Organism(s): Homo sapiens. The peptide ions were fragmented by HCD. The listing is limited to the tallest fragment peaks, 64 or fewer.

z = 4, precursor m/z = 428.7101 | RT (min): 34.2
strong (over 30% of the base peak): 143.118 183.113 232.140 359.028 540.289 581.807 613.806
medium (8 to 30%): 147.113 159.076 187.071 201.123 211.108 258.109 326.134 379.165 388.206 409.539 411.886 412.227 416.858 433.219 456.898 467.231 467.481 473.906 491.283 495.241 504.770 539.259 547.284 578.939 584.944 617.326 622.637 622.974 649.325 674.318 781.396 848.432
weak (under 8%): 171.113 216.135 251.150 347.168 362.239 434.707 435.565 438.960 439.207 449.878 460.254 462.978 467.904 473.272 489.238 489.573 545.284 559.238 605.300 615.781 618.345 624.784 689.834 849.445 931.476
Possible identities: {"EVDAAM[Oxidation]AARPHSIDGR": 0.99}
PTMs: oxidation on M6; Elemental formula: C69H114N24O25S; Theoretical neutral mass: 1710.8108 Da; Protein: Heterogeneous nuclear ribonucleoproteins A2/B1 (HNRNPA2B1, P22626); Protein positions: 74-89; Precursor neutral mass: 1710.811 Da; Order not fixed by the main ion series: E1-V2, A8-R9, P10-H11, G15-R16
Assignments: 201.12 -> a2 | 211.11 -> b2-H2O | 232.14 -> y2 | 258.11 -> internal-DAA | 326.13 -> b3-H2O | 347.17 -> y3 | 409.54 -> y11 3+ | 433.22 -> y12 3+ | 456.90 -> y13 3+ | 460.25 -> y4 | 495.24 -> y14 3+ | 504.77 -> y9 2+ | 540.29 -> y10 2+ | 547.28 -> y5 | 581.81 -> y11-CH4SO 2+ | 613.81 -> y11 2+ | 617.33 -> y12-CH4SO 2+ | 649.33 -> y12 2+ | 781.40 -> y7